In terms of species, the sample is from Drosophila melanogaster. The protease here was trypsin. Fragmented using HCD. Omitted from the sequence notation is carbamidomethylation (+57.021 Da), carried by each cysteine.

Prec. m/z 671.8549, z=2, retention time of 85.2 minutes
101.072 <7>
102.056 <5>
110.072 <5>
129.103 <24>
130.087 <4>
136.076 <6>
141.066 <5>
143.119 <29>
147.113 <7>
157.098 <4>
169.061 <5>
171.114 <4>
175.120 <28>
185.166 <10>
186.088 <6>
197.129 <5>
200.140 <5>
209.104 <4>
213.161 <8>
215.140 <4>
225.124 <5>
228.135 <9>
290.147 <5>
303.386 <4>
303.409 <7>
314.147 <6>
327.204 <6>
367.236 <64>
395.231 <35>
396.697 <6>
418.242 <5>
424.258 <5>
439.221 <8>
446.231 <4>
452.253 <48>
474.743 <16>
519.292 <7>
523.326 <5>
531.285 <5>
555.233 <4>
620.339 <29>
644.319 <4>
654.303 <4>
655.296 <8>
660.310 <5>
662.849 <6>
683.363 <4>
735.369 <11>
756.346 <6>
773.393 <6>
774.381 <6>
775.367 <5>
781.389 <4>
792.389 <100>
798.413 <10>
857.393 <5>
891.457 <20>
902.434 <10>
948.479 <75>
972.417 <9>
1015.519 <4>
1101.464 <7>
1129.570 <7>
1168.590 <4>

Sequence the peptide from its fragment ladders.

The 2+ precursor ion, m/z 671.8549, has neutral mass 1341.695 Da.

y series | from C-terminus | start H2O + H+ (19.018):
y1 175.120: +156.102 = R
y2 290.147: +115.027 = D
y3 418.242: +128.095 = K
y4 519.292: +101.050 = T
y5 620.339: +101.047 = T
y6 735.369: +115.030 = D
y7 792.389: +57.020 = G
y8 891.457: +99.068 = V
y9 948.479: +57.022 = G
Delta mass, final y ion to intact peptide (MH+): 394.22 = residues not identified by this step

b series, N-terminal residue first, counted from a proton (1.007):
b 225.124: +224.117 = residues not identified by this step
b 395.231: +170.107 = a mass that would fit A + V, or G + L/I
b 452.253: +57.022 = G
b 1168.590: +716.337 = residues not identified by this step
Remaining mass between the last b ion and MH+ - H2O: 156.10 = R

These singly charged ions give only part of the sequence: [gap 224.117][gap 170.107]GVGDTTKDR.

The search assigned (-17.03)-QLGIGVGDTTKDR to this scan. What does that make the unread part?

224.117: (-17.03)-QL, 224.116 by calculation
170.107: GI, 170.106 by calculation
Peptide mass: 1341.689 Da (calculated).

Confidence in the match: 99%
Fragment ions: 101.072: immonium Q | 129.103: int GV-CO | 143.119: int LG-CO | 157.098: int GV | 171.114: int LG | 175.120: y1 | 197.129: a2 | 225.124: b2 | 228.135: int GIG | 290.147: y2 | 327.204: int GIGV | 367.236: a4 | 395.231: b4 | 396.697: y7++ | 418.242: y3 | 424.258: a5 | 446.231: y8++ | 452.253: b5 | 474.743: y9++ | 519.292: y4 | 531.285: y10++ | 620.339: y5 | 662.849: precursor-H2O++ | 735.369: y6 | 774.381: y7-H2O | 775.367: y7-NH3 | 792.389: y7 | 891.457: y8 | 948.479: y9 | 1168.590: b12